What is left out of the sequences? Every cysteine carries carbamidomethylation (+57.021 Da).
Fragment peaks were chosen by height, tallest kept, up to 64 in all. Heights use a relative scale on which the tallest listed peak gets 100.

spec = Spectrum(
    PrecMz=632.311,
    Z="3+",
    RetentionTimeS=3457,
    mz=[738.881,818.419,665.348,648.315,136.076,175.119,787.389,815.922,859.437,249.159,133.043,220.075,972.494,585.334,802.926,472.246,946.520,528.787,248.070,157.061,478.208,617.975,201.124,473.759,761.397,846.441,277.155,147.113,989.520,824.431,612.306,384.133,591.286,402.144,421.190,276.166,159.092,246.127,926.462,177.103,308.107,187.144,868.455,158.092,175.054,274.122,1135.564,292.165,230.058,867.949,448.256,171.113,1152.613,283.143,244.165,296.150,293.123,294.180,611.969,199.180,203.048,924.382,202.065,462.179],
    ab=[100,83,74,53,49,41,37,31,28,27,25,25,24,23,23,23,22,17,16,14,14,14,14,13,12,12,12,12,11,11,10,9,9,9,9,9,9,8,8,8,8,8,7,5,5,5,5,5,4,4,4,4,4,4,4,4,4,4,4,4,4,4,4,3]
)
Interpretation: CSK(carb)FCLIRPLCQNR
Confidence: highly likely
Other candidates: nothing close
Chemical formula: C78H131N27O22S3 | Calculated mass: 1893.9124 Da | Share of listed intensity explained: 49% | Cleavages seen: 9 of 13 | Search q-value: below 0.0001 | Protein's organism: Dreissena polymorpha
Peak annotations: 133.043 a1, 158.092 y1-NH3, 175.119 y1, 220.075 a2, 230.058 b2-H2O, 246.127 int. CL-CO, 248.070 b2, 274.122 int. CL, 308.107 int. FC, 402.144 b3-NH3, 421.190 int. FCL, 472.246 y7++, 528.787 y8++, 585.334 y9++, 665.348 y10++, 738.881 y11++, 787.389 y6, 815.922 y12-NH3++, 824.431 y12++, 859.437 y13-NH3++, 867.949 y13++, 868.455 y13++ isotope, 926.462 y7-NH3

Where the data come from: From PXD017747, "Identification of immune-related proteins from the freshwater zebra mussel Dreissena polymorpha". The sample was prepared from Dreissena polymorpha. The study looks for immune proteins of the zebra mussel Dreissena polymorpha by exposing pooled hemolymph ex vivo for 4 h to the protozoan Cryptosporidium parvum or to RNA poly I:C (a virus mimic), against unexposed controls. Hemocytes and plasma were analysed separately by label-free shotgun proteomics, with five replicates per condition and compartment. Proteins were proteolysed with trypsin. Spectrometer: Q Exactive HF.